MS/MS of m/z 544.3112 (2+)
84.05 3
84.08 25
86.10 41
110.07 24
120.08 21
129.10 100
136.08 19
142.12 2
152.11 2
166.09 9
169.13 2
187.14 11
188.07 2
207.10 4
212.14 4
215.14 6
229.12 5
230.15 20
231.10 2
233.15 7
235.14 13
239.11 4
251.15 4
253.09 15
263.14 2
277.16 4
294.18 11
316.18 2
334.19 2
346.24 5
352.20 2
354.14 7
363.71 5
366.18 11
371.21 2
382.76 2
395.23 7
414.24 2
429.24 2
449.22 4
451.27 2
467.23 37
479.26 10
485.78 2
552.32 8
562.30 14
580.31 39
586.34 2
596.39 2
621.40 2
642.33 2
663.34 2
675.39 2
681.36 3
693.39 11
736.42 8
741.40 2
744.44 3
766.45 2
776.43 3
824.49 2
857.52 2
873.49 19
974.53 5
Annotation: 86.10 imm. L/I; 580.31 b5; 467.23 b4; 84.08 imm. K-NH3; 110.07 imm. H; 120.08 imm. F; 230.15 internal TK; 873.49 y7; 253.09 internal HD; 562.30 b5-H2O; 366.18 internal HDI; 187.14 a2; 294.18 y2; 693.39 b6; 479.26 internal HDII; 166.09 y1; 736.42 y6; 552.32 a5; 354.14 internal THD; 395.23 y3; 215.14 b2; 229.12 internal DI; 974.53 y8; 212.14 internal TK-H2O; 239.11 internal TH; 449.22 b4-H2O; 277.16 y2-NH3; 776.43 b7-H2O; 675.39 b6-H2O; 334.19 b3-H2O; 352.20 b3; 621.40 y5
Putative peptide: LTHDIITKF (99%)
Precursor mass error: +0.5 ppm | Backbone bonds with an ion: 8 of 8 | Protein match: Alpha-1-antitrypsin (SERPINA1, P01009) | Protein's organism: Homo sapiens | Neutral mass: 1086.608 Da | Residues the ladder does not order: none

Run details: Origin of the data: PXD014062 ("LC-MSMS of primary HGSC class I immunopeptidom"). Sample source (organism): Homo sapiens. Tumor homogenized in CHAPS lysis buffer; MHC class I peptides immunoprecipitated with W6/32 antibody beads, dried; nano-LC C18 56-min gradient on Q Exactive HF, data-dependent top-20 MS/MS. Experimental condition: material: ovarian tumor tissue; clinical group: high-grade serous ovarian carcinoma; extract: MHC class I immunoprecipitated peptides (W6/32). Undigested sample; no protease applied. Spectra from Q Exactive HF.